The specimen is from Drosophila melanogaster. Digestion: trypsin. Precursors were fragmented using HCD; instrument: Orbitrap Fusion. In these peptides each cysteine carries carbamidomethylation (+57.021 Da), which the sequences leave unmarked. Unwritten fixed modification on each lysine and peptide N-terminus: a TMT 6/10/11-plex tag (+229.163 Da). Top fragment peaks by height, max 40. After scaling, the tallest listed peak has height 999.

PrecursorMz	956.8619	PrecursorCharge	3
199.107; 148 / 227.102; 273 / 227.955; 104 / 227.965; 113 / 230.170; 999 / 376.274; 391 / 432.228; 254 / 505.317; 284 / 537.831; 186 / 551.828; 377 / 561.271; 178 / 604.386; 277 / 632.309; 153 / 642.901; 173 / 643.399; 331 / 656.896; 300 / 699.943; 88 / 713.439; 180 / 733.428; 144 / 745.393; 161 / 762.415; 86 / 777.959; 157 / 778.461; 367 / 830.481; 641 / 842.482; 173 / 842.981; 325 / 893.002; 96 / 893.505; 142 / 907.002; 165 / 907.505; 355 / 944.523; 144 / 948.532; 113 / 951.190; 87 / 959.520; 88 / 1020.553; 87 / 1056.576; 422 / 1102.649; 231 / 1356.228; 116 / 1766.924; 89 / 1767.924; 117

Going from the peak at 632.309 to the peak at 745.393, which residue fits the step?
The peaks are 113.084 apart, matching leucine or isoleucine (L/I) with residue mass 113.084.

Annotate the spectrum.
376.27 [y1], 505.32 [y2], 604.39 [y3], 733.43 [y4], 830.48 [y5], 959.52 [y6], 1056.58 [y7], 1766.92 [y13], 432.23 [b2], 561.27 [b3], 632.31 [b4], 745.39 [b5], 1102.65 [b6], 551.83 [b6^2], 656.90 [b8^2], 713.44 [b9^2], 777.96 [b10^2], 842.48 [b11^2], 907.00 [b12^2], 951.19 [precursor-NH3^3], 199.11 [EP-CO internal], 227.10 [EP internal], 230.17 [cleaved tag], 842.98 [b11^2 isotope], 907.51 [b12^2 isotope], 1767.92 [y13 isotope]

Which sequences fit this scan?
SDEALKPILEEEPEPEVEK
Confidence: secure, 99%

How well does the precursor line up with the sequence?
Since the calculated m/z is 956.8614, the error works out to +0.5 ppm.

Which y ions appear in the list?
y1, y2, y3, y4, y5, y6, y7 and y13.

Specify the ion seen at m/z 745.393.
m/z 745.393 represents b5, namely the first 5 residues (SDEAL), charge 1+.

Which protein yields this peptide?
Titin (clone 1.14, B7Z0I8), residues 2516 to 2534; number of other genes with the same peptide: 1.